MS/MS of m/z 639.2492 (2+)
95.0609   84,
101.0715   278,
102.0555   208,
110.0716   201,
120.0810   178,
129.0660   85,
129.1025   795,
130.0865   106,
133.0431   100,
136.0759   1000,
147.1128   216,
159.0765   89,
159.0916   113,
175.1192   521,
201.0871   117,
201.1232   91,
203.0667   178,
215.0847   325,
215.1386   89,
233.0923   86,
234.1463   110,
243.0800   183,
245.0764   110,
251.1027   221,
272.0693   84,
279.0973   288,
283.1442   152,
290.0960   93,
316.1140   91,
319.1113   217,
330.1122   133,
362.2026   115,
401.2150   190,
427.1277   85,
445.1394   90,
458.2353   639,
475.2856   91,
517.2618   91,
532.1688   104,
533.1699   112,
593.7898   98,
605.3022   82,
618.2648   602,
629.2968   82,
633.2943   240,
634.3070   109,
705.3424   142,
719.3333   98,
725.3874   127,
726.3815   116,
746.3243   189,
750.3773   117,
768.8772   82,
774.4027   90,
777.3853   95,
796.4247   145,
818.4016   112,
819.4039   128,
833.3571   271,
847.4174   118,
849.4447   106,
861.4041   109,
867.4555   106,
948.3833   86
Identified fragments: 175.1192 y1, 401.2150 y3, 458.2353 y4, 618.2648 y5, 746.3243 y6, 833.3571 y7, 948.3833 y8, 243.0800 b2, 330.1122 b3, 445.1394 b4, 532.1688 b5, 427.1277 b4-H2O, 215.0847 a2, 290.0960 int. SDS, 101.0715 imm(Q), 102.0555 imm(E), 133.0431 imm(C(cam))
Candidate: C(+39.99)VSDSQC(+57.02)GPER
Assignment confidence: 0.75
Also possible: something else [0.25]

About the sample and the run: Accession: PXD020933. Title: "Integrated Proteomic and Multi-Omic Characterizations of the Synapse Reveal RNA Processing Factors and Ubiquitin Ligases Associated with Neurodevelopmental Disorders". Species listed for the study: Homo sapiens and Mus musculus. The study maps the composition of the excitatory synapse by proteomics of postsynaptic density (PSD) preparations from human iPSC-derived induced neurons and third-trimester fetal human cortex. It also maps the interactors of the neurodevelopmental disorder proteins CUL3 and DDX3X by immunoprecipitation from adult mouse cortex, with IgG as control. The sample: strain: hiPSC-derived induced neurons; material: induced neurons; time: 3 weeks; extract: postsynaptic density fraction. Proteolysis was carried out with trypsin. Instrument: Q Exactive; fragmentation: HCD.